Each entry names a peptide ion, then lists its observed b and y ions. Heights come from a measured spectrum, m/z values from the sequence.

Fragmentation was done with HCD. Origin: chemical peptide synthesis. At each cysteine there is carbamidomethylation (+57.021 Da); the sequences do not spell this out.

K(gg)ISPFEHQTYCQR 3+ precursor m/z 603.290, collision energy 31
• 175.119 = 30 <y1>
• 303.178 = 20 <y2>
• 356.229 = 80 <b2>
• 443.261 = 70 <b3>
• 463.208 = 40 <y3>
• 477.246 = 40 <b7++>
• 496.722 = 120 <y7++>
• 541.275 = 30 <b8++>
• 561.243 = 40 <y8++>
• 591.799 = 10 <b9++>
• 626.271 = 100 <y4>
• 634.777 = 70 <y9++>
• 683.304 = 350 <y10++>
• 687.382 = 10 <b5>
• 726.820 = 969 <y11++>
• 727.319 = 999 <y5>
• 783.362 = 130 <y12++>
• 816.425 = 40 <b6>
• 855.378 = 180 <y6>
• 953.484 = 20 <b7>
• 992.437 = 90 <y7>
• 1121.479 = 30 <y8>
• 1268.548 = 20 <y9>

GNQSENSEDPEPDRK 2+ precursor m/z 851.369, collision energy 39
• 172.072 = 110 <b2>
• 300.130 = 50 <b3>
• 303.214 = 210 <y2>
• 515.294 = 350 <y4>
• 644.336 = 10 <y5>
• 741.389 = 999 <y6>
• 856.416 = 30 <y7>
• 985.458 = 20 <y8>
• 1072.491 = 50 <y9>
• 1186.533 = 50 <y10>
• 1315.576 = 30 <y11>
• 1402.608 = 50 <y12>

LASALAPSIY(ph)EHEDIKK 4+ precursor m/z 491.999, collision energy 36
• 147.113 = 999 <y1>
• 185.128 = 579 <b2>
• 272.160 = 729 <b3>
• 275.208 = 390 <y2>
• 343.198 = 919 <b4>
• 388.292 = 390 <y3>
• 456.282 = 260 <b5>
• 480.225 = 420 <y11+++>
• 503.319 = 150 <y4>
• 571.250 = 370 <y8++>
• 627.792 = 210 <y9++>
• 632.361 = 190 <y5>
• 671.308 = 480 <y10++>
• 719.834 = 370 <y11++>
• 769.420 = 270 <y6>
• 898.463 = 220 <y7>
• 1141.493 = 300 <y8>
• 1254.577 = 70 <y9>
• 1341.609 = 70 <y10>

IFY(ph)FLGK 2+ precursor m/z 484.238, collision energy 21
• 147.113 = 20 <y1>
• 204.134 = 90 <y2>
• 261.160 = 290 <b2>
• 317.218 = 20 <y3>
• 427.696 = 120 <y6++>
• 464.287 = 70 <y4>
• 504.189 = 50 <b3>
• 651.258 = 50 <b4>
• 707.316 = 999 <y5>
• 764.342 = 30 <b5>
• 821.363 = 20 <b6>
• 854.385 = 769 <y6>

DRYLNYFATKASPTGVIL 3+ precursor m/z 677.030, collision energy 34
• 132.102 = 390 <y1>
• 245.186 = 999 <y2>
• 272.135 = 70 <b2>
• 413.198 = 30 <b6++>
• 435.199 = 30 <b3>
• 548.283 = 160 <b4>
• 599.376 = 30 <y6>
• 602.850 = 100 <y12++>
• 662.326 = 430 <b5>
• 672.341 = 100 <b11++>
• 715.857 = 220 <b12++>
• 764.383 = 60 <b13++>
• 825.389 = 509 <b6>
• 843.418 = 230 <b15++>
• 892.952 = 140 <b16++>
• 972.457 = 360 <b7>
• 1043.495 = 410 <b8>
• 1144.542 = 300 <b9>
• 1204.694 = 50 <y12>
• 1272.637 = 60 <b10>
• 1343.674 = 50 <b11>
• 1430.706 = 60 <b12>

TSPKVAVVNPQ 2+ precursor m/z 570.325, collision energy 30
• 147.076 = 230 <y1>
• 189.087 = 50 <b2>
• 244.129 = 999 <y2>
• 358.172 = 70 <y3>
• 476.285 = 20 <y9++>
• 513.303 = 40 <b5>
• 584.340 = 50 <b6>
• 627.346 = 20 <y6>
• 683.409 = 70 <b7>
• 726.414 = 10 <y7>
• 782.477 = 60 <b8>
• 896.520 = 140 <b9>
• 951.562 = 20 <y9>

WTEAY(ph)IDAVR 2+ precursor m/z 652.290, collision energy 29
• 175.119 = 470 <y1>
• 288.134 = 290 <b2>
• 345.224 = 310 <y3>
• 444.205 = 150 <y7++>
• 460.251 = 150 <y4>
• 559.250 = 110 <y9++>
• 573.336 = 410 <y5>
• 816.365 = 500 <y6>
• 887.402 = 999 <y7>
• 1016.445 = 549 <y8>
• 1117.493 = 649 <y9>

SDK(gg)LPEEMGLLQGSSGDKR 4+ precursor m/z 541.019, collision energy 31
• 152.111 = 10 <y2++>
• 175.119 = 70 <y1>
• 203.066 = 90 <b2>
• 223.106 = 10 <b3++>
• 281.651 = 20 <y5++>
• 303.214 = 390 <y2>
• 316.502 = 20 <y9+++>
• 325.167 = 10 <y6++>
• 353.678 = 120 <y7++>
• 392.695 = 20 <b6++>
• 416.884 = 40 <y12+++>
• 417.707 = 240 <y8++>
• 445.204 = 150 <b3>
• 457.217 = 70 <b7++>
• 474.249 = 500 <y9++>
• 475.262 = 100 <y4>
• 530.791 = 120 <y10++>
• 535.263 = 190 <y15+++>
• 558.288 = 440 <b4>
• 559.302 = 999 <y11++>
• 562.294 = 100 <y5>
• 572.958 = 40 <y16+++>
• 624.822 = 400 <y12++>
• 649.326 = 120 <y6>
• 653.670 = 30 <y17+++>
• 655.341 = 40 <b5>
• 689.343 = 270 <y13++>
• 706.348 = 659 <y7>
• 753.865 = 100 <y14++>
• 784.384 = 160 <b6>
• 802.391 = 230 <y15++>
• 834.406 = 290 <y8>
• 858.933 = 30 <y16++>
• 913.426 = 210 <b7>
• 947.490 = 110 <y9>
• 1101.488 = 40 <b9>
• 1117.596 = 30 <y11>
• 1214.572 = 10 <b10>

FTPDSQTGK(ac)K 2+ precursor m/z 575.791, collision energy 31
• 147.113 = 30 <y1>
• 249.123 = 130 <b2>
• 317.218 = 20 <y2>
• 374.240 = 50 <y3>
• 451.733 = 999 <y8++>
• 475.287 = 80 <y4>
• 502.256 = 50 <y9++>
• 690.378 = 180 <y6>
• 805.405 = 160 <y7>
• 902.458 = 480 <y8>